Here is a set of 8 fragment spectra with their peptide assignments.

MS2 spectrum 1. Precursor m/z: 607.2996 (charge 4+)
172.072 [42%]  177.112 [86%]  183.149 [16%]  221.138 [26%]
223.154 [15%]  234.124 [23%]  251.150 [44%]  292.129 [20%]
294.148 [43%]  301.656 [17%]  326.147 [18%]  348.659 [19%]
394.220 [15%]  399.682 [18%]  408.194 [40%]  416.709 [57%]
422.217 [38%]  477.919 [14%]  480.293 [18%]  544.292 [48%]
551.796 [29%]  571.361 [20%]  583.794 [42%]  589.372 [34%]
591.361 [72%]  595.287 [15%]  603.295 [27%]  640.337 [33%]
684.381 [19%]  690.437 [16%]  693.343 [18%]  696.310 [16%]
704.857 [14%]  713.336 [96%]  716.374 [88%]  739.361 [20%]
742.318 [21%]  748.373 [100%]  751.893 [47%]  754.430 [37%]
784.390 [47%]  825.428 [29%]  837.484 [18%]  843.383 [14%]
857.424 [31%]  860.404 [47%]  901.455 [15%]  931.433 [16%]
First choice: GNLHYQFASELHQM(+15.99)PIHLM(+15.99)K (secure)
Modifications: oxidation on M14 and oxidation on M19 | Chemical formula: C108H164N30O30S2 | Matched intensity: 58% | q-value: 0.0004 | Residues whose order the peaks leave open: G1-N2, L3-H4, Y5-Q6, H12-Q13, P15-I16, H17-L18, M19-K20
Fragment ions:
172.072 [42%](b2)  177.112 [86%](?)  183.149 [16%](?)  221.138 [26%](?)
223.154 [15%](int. LH-28)  234.124 [23%](?)  251.150 [44%](int. LH)  292.129 [20%](int. YQ)
294.148 [43%](y2)  301.656 [17%](?)  326.147 [18%](?)  348.659 [19%](b6-17(2+))
394.220 [15%](a4)  399.682 [18%](?)  408.194 [40%](?)  416.709 [57%](?)
422.217 [38%](b4)  477.919 [14%](?)  480.293 [18%](y4-64)  544.292 [48%](y4)
551.796 [29%](y9-64(2+))  571.361 [20%](?)  583.794 [42%](y9(2+))  589.372 [34%](?)
591.361 [72%](?)  595.287 [15%](?)  603.295 [27%](?)  640.337 [33%](y10(2+))
684.381 [19%](?)  690.437 [16%](?)  693.343 [18%](?)  696.310 [16%](b6-17)
704.857 [14%](y11(2+))  713.336 [96%](b6)  716.374 [88%](y12-64(2+))  739.361 [20%](y12-18(2+))
742.318 [21%](?)  748.373 [100%](y12(2+))  751.893 [47%](?)  754.430 [37%](y6)
784.390 [47%](?)  825.428 [29%](y14-64(2+))  837.484 [18%](?)  843.383 [14%](b7-17)
857.424 [31%](y14(2+))  860.404 [47%](b7)  901.455 [15%](y7)  931.433 [16%](b8)

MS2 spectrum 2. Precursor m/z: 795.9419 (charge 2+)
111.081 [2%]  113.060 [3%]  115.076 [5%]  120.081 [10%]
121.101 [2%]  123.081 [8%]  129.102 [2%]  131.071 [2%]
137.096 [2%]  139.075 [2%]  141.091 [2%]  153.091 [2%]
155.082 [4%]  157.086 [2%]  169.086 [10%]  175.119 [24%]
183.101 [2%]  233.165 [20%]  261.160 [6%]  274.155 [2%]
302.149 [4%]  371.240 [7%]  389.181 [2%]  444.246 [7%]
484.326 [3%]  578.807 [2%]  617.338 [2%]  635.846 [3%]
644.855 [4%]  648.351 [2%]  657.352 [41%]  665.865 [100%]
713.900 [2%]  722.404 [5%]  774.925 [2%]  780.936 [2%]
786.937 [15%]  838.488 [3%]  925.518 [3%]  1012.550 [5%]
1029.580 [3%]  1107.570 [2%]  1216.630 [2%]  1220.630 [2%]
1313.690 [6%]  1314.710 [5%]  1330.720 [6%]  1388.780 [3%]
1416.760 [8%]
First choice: FLPGFSSGASRLPVR (secure)
Modifications: none | Chemical formula: C73H115N21O19 | Matched intensity: 77% | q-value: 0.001 | Residues whose order the peaks leave open: G4-F5, S6-R11, P13-V14
Fragment ions:
111.081 [2%](?)  113.060 [3%](?)  115.076 [5%](?)  120.081 [10%](F immonium)
121.101 [2%](?)  123.081 [8%](?)  129.102 [2%](?)  131.071 [2%](?)
137.096 [2%](?)  139.075 [2%](?)  141.091 [2%](?)  153.091 [2%](?)
155.082 [4%](int. PG)  157.086 [2%](?)  169.086 [10%](?)  175.119 [24%](y1)
183.101 [2%](?)  233.165 [20%](a2)  261.160 [6%](b2)  274.155 [2%](?)
302.149 [4%](int. PGF)  371.240 [7%](y3)  389.181 [2%](int. PGFS)  444.246 [7%](?)
484.326 [3%](y4)  578.807 [2%](?)  617.338 [2%](y12(2+))  635.846 [3%](?)
644.855 [4%](?)  648.351 [2%](?)  657.352 [41%](y13-17(2+))  665.865 [100%](y13(2+))
713.900 [2%](y14-17(2+))  722.404 [5%](y14(2+))  774.925 [2%](?)  780.936 [2%](?)
786.937 [15%](precursor-18(2+))  838.488 [3%](y8-17)  925.518 [3%](y9-17)  1012.550 [5%](y10-17)
1029.580 [3%](y10)  1107.570 [2%](?)  1216.630 [2%](?)  1220.630 [2%](b12)
1313.690 [6%](y13-17)  1314.710 [5%](?)  1330.720 [6%](y13)  1388.780 [3%](?)
1416.760 [8%](b14)

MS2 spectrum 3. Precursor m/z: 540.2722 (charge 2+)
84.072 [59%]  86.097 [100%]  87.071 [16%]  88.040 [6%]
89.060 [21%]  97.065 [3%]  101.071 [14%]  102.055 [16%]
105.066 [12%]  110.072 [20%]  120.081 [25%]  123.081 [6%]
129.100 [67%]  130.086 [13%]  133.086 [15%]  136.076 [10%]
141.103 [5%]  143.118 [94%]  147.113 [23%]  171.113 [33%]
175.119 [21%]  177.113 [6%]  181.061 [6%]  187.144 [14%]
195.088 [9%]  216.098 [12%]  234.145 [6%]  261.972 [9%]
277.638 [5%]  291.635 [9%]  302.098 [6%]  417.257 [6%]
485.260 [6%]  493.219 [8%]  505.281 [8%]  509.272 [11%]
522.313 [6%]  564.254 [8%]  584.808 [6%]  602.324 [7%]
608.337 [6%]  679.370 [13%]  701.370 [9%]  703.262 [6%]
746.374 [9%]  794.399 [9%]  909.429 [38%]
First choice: AVDDAVNTFK (secure)
Modifications: none | Chemical formula: C47H74N12O17 | Matched intensity: 34% | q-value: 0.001 | Residues whose order the peaks leave open: A1-V2, N7-F9
Fragment ions:
84.072 [59%](?)  86.097 [100%](?)  87.071 [16%](?)  88.040 [6%](D immonium)
89.060 [21%](?)  97.065 [3%](?)  101.071 [14%](?)  102.055 [16%](?)
105.066 [12%](?)  110.072 [20%](?)  120.081 [25%](F immonium)  123.081 [6%](?)
129.100 [67%](?)  130.086 [13%](y1-17)  133.086 [15%](?)  136.076 [10%](?)
141.103 [5%](?)  143.118 [94%](a2)  147.113 [23%](y1)  171.113 [33%](b2)
175.119 [21%](?)  177.113 [6%](?)  181.061 [6%](?)  187.144 [14%](?)
195.088 [9%](?)  216.098 [12%](?)  234.145 [6%](?)  261.972 [9%](?)
277.638 [5%](?)  291.635 [9%](?)  302.098 [6%](int. DDA)  417.257 [6%](?)
485.260 [6%](?)  493.219 [8%](?)  505.281 [8%](?)  509.272 [11%](y4)
522.313 [6%](?)  564.254 [8%](?)  584.808 [6%](?)  602.324 [7%](?)
608.337 [6%](y5)  679.370 [13%](y6)  701.370 [9%](?)  703.262 [6%](?)
746.374 [9%](?)  794.399 [9%](y7)  909.429 [38%](y8)

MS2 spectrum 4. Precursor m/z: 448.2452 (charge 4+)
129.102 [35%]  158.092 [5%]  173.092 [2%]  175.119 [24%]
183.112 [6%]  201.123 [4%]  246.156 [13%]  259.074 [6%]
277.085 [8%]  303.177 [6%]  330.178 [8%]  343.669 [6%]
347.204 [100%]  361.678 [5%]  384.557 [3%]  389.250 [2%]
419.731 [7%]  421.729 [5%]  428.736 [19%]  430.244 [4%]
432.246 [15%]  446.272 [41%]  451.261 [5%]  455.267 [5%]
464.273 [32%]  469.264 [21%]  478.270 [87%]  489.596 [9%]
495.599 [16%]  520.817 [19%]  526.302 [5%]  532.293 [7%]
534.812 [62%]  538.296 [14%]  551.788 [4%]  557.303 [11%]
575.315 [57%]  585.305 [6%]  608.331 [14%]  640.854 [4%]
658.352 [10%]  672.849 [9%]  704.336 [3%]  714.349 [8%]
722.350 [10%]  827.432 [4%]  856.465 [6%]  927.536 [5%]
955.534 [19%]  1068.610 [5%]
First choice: LKGRDQGTVIM(+15.99)EVTAR (secure)
Modifications: oxidation on M11 | Chemical formula: C74H132N24O25S | Matched intensity: 75% | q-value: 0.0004 | Residues whose order the peaks leave open: L1-T8
Fragment ions:
129.102 [35%](?)  158.092 [5%](y1-17)  173.092 [2%](int. TA)  175.119 [24%](y1)
183.112 [6%](int. TV-18)  201.123 [4%](int. TV)  246.156 [13%](y2)  259.074 [6%](int. M(+15.99)E-18)
277.085 [8%](int. M(+15.99)E)  303.177 [6%](?)  330.178 [8%](y3-17)  343.669 [6%](?)
347.204 [100%](y3)  361.678 [5%](y6(2+))  384.557 [3%](?)  389.250 [2%](?)
419.731 [7%](b8-18(2+))  421.729 [5%](?)  428.736 [19%](b8(2+))  430.244 [4%](?)
432.246 [15%](precursor-64(4+))  446.272 [41%](y4)  451.261 [5%](?)  455.267 [5%](?)
464.273 [32%](?)  469.264 [21%](b9-18(2+))  478.270 [87%](b9(2+))  489.596 [9%](?)
495.599 [16%](?)  520.817 [19%](?)  526.302 [5%](b10-17(2+))  532.293 [7%](?)
534.812 [62%](b10(2+))  538.296 [14%](?)  551.788 [4%](?)  557.303 [11%](y5-18)
575.315 [57%](y5)  585.305 [6%](?)  608.331 [14%](b11(2+))  640.854 [4%](?)
658.352 [10%](y6-64)  672.849 [9%](b12(2+))  704.336 [3%](y6-18)  714.349 [8%](?)
722.350 [10%](y6)  827.432 [4%](?)  856.465 [6%](b8)  927.536 [5%](a9)
955.534 [19%](b9)  1068.610 [5%](b10)

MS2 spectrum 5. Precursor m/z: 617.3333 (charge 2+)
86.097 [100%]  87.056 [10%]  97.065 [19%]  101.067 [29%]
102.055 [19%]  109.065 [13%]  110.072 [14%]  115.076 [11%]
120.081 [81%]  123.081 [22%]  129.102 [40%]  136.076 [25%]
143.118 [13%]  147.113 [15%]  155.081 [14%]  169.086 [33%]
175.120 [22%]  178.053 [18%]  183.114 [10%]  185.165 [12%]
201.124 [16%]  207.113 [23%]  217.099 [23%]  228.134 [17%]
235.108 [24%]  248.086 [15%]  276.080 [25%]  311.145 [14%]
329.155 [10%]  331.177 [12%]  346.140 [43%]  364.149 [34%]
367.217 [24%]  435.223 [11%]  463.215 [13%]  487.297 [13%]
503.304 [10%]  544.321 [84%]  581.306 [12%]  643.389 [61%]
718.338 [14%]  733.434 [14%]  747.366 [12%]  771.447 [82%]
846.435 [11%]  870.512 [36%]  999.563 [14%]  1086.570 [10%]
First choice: FSEVQVGALQR (secure)
Modifications: none | Chemical formula: C54H88N16O17 | Matched intensity: 60% | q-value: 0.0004 | Residues whose order the peaks leave open: F1-S2, A8-Q10
Fragment ions:
86.097 [100%](L/I immonium)  87.056 [10%](?)  97.065 [19%](?)  101.067 [29%](?)
102.055 [19%](E immonium)  109.065 [13%](?)  110.072 [14%](?)  115.076 [11%](?)
120.081 [81%](F immonium)  123.081 [22%](?)  129.102 [40%](?)  136.076 [25%](?)
143.118 [13%](?)  147.113 [15%](?)  155.081 [14%](?)  169.086 [33%](?)
175.120 [22%](y1)  178.053 [18%](?)  183.114 [10%](?)  185.165 [12%](?)
201.124 [16%](?)  207.113 [23%](a2)  217.099 [23%](b2-18)  228.134 [17%](int. VQ)
235.108 [24%](b2)  248.086 [15%](?)  276.080 [25%](?)  311.145 [14%](?)
329.155 [10%](?)  331.177 [12%](?)  346.140 [43%](b3-18)  364.149 [34%](b3)
367.217 [24%](?)  435.223 [11%](a4)  463.215 [13%](b4)  487.297 [13%](y4)
503.304 [10%](?)  544.321 [84%](y5)  581.306 [12%](?)  643.389 [61%](y6)
718.338 [14%](?)  733.434 [14%](?)  747.366 [12%](b7)  771.447 [82%](y7)
846.435 [11%](?)  870.512 [36%](y8)  999.563 [14%](y9)  1086.570 [10%](?)

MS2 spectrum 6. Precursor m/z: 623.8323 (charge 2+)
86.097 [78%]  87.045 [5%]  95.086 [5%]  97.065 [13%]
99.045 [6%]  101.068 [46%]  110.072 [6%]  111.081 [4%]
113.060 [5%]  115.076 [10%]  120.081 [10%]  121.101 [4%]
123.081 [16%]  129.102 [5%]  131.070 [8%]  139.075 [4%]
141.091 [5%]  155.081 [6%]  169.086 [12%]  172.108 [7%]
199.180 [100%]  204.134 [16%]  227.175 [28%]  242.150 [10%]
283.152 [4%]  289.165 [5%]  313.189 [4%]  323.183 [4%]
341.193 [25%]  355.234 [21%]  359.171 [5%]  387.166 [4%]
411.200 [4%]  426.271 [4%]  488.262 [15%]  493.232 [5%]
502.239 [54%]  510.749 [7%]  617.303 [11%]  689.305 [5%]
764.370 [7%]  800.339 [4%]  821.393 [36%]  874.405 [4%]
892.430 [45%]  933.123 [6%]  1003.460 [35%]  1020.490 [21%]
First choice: LIQAGFEFHGK (secure)
Modifications: none | Chemical formula: C59H87N15O15 | Matched intensity: 74% | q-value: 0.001 | Residues whose order the peaks leave open: G10-K11
Fragment ions:
86.097 [78%](L/I immonium)  87.045 [5%](?)  95.086 [5%](?)  97.065 [13%](?)
99.045 [6%](?)  101.068 [46%](?)  110.072 [6%](H immonium)  111.081 [4%](?)
113.060 [5%](?)  115.076 [10%](?)  120.081 [10%](F immonium)  121.101 [4%](?)
123.081 [16%](?)  129.102 [5%](y1-18)  131.070 [8%](?)  139.075 [4%](?)
141.091 [5%](?)  155.081 [6%](?)  169.086 [12%](?)  172.108 [7%](?)
199.180 [100%](a2)  204.134 [16%](y2)  227.175 [28%](b2)  242.150 [10%](int. IQ)
283.152 [4%](?)  289.165 [5%](?)  313.189 [4%](int. IQA)  323.183 [4%](y3-18)
341.193 [25%](y3)  355.234 [21%](b3)  359.171 [5%](?)  387.166 [4%](?)
411.200 [4%](y7(2+))  426.271 [4%](b4)  488.262 [15%](y4)  493.232 [5%](?)
502.239 [54%](y9-17(2+))  510.749 [7%](y9(2+))  617.303 [11%](y5)  689.305 [5%](?)
764.370 [7%](y6)  800.339 [4%](?)  821.393 [36%](y7)  874.405 [4%](?)
892.430 [45%](y8)  933.123 [6%](?)  1003.460 [35%](y9-17)  1020.490 [21%](y9)

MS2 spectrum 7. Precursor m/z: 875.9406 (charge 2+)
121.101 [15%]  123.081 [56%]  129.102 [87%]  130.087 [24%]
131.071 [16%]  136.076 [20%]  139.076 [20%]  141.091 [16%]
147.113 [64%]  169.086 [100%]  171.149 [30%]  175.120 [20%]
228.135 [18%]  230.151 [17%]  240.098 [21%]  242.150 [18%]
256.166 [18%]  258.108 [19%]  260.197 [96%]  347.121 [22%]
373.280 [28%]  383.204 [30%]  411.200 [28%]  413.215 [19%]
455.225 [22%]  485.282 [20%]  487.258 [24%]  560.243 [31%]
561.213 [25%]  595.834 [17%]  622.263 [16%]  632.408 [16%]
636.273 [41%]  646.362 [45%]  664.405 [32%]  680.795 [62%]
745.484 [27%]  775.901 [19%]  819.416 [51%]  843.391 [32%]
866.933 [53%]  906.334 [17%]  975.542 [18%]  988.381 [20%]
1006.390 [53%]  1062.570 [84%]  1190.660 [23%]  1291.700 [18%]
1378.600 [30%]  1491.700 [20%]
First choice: (+42.01)-ASGSDTKSDDLSTAILK (secure)
Modifications: acetylation on the N-terminus | Chemical formula: C72H123N19O31 | Matched intensity: 61% | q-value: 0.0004 | Residues whose order the peaks leave open: S4-D5, S12-A14
Fragment ions:
121.101 [15%](?)  123.081 [56%](?)  129.102 [87%](y1-18)  130.087 [24%](y1-17)
131.071 [16%](?)  136.076 [20%](?)  139.076 [20%](?)  141.091 [16%](?)
147.113 [64%](y1)  169.086 [100%](?)  171.149 [30%](?)  175.120 [20%](?)
228.135 [18%](?)  230.151 [17%](int. TK)  240.098 [21%](b3-18)  242.150 [18%](?)
256.166 [18%](?)  258.108 [19%](b3)  260.197 [96%](y2)  347.121 [22%](int. SGSD)
373.280 [28%](y3)  383.204 [30%](?)  411.200 [28%](?)  413.215 [19%](?)
455.225 [22%](?)  485.282 [20%](?)  487.258 [24%](?)  560.243 [31%](b11(2+))
561.213 [25%](b6)  595.834 [17%](y11(2+))  622.263 [16%](?)  632.408 [16%](y6)
636.273 [41%](?)  646.362 [45%](y12(2+))  664.405 [32%](?)  680.795 [62%](b14-18(2+))
745.484 [27%](y7)  775.901 [19%](y15(2+))  819.416 [51%](y16(2+))  843.391 [32%](?)
866.933 [53%](precursor-18(2+))  906.334 [17%](?)  975.542 [18%](y9)  988.381 [20%](b10-18)
1006.390 [53%](b10)  1062.570 [84%](y10)  1190.660 [23%](y11)  1291.700 [18%](y12)
1378.600 [30%](b14)  1491.700 [20%](b15)

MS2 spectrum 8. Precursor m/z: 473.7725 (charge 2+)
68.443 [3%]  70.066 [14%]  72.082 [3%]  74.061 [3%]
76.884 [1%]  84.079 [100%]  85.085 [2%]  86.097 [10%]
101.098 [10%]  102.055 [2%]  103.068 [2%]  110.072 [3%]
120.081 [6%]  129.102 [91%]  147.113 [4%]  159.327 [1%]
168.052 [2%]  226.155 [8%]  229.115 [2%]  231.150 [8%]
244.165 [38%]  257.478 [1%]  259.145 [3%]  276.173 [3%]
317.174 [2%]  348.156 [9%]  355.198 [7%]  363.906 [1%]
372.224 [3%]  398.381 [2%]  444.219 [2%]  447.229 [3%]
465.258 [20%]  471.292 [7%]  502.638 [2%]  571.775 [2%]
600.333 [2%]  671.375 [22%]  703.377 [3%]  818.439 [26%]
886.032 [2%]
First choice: KFAEVQPK (secure)
Modifications: none | Chemical formula: C44H71N11O12 | Matched intensity: 62% | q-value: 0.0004 | Residues whose order the peaks leave open: none
Fragment ions:
68.443 [3%](?)  70.066 [14%](P immonium)  72.082 [3%](V immonium)  74.061 [3%](?)
76.884 [1%](?)  84.079 [100%](?)  85.085 [2%](?)  86.097 [10%](?)
101.098 [10%](?)  102.055 [2%](E immonium)  103.068 [2%](?)  110.072 [3%](?)
120.081 [6%](F immonium)  129.102 [91%](y1-18)  147.113 [4%](y1)  159.327 [1%](?)
168.052 [2%](?)  226.155 [8%](y2-18)  229.115 [2%](?)  231.150 [8%](?)
244.165 [38%](y2)  257.478 [1%](?)  259.145 [3%](b2-17)  276.173 [3%](b2)
317.174 [2%](?)  348.156 [9%](int. FAE)  355.198 [7%](y3-17)  363.906 [1%](?)
372.224 [3%](y3)  398.381 [2%](?)  444.219 [2%](?)  447.229 [3%](?)
465.258 [20%](precursor-17(2+))  471.292 [7%](y4)  502.638 [2%](?)  571.775 [2%](?)
600.333 [2%](y5)  671.375 [22%](y6)  703.377 [3%](b6)  818.439 [26%](y7)
886.032 [2%](?)

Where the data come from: Sample from Xenopus laevis. The proteins had been digested by trypsin. Run on Q Exactive.